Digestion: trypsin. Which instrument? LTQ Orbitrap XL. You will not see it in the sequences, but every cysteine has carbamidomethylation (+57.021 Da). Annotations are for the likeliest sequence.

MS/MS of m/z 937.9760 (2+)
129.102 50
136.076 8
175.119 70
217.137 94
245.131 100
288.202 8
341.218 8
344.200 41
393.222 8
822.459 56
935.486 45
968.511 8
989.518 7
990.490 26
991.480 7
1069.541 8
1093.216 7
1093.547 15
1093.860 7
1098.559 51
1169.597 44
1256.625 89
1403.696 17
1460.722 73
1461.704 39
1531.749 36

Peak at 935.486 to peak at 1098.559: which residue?
The spacing of 163.073 matches tyrosine (Y), whose residue mass is 163.063.

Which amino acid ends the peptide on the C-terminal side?
Arginine [R].

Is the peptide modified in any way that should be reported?
None.

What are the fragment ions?
136.076 = immonium Y, 175.119 = y1, 217.137 = a2, 245.131 = b2, 341.218 = int. QVL, 344.200 = b3, 393.222 = y3, 935.486 = y8, 1098.559 = y9, 1169.597 = y10, 1256.625 = y11, 1403.696 = y12, 1460.722 = y13, 1531.749 = y14

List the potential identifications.
MIVAGFSAYSQVLDFAR (99%)

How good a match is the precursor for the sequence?
m/z (calc) = 937.9771; error = -1.2 ppm.